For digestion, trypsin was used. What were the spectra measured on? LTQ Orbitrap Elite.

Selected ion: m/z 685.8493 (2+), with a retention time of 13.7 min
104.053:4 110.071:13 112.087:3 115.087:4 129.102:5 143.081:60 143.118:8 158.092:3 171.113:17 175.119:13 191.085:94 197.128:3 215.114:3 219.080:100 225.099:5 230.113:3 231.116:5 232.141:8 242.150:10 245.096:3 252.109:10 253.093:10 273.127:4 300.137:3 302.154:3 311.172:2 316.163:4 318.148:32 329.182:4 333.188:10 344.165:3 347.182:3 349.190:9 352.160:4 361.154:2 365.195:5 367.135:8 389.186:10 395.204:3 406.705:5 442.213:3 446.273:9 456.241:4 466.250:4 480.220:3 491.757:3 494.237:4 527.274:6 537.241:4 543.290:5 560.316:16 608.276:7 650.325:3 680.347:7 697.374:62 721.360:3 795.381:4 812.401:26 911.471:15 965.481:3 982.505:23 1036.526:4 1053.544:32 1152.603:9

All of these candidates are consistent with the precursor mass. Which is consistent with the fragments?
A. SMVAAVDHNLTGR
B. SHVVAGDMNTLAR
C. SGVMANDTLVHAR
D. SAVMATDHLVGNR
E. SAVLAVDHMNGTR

A: SMVAAVDHNLTGR.

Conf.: 99%
Ions assigned: 104.053 immonium M | 110.071 immonium H | 112.087 immonium R-NH3 | 115.087 int. AA-CO | 143.081 int. AA | 143.118 int. VA-CO | 158.092 y1-NH3+ | 171.113 int. VA | 175.119 y1+ | 191.085 a2+ | 215.114 y2-NH3+ | 219.080 b2+ | 225.099 int. DH-CO | 231.116 int. MV | 232.141 y2+ | 242.150 int. VAA | 252.109 int. HN | 253.093 int. DH | 300.137 b3-H2O+ | 302.154 int. MVA | 311.172 int. NLT-H2O | 316.163 y3-NH3+ | 318.148 b3+ | 329.182 int. NLT | 333.188 y3+ | 349.190 y6++ | 352.160 int. VDH | 365.195 int. HNL | 367.135 int. DHN | 389.186 b4+ | 406.705 y7++ | 442.213 b5-H2O+ | 446.273 y4+ | 456.241 y8++ | 480.220 int. DHNL | 491.757 y9++ | 527.274 y10++ | 543.290 y5-NH3+ | 560.316 y5+ | 680.347 y6-NH3+ | 697.374 y6+ | 795.381 y7-NH3+ | 812.401 y7+ | 911.471 y8+ | 965.481 y9-NH3+ | 982.505 y9+ | 1036.526 y10-NH3+ | 1053.544 y10+ | 1152.603 y11+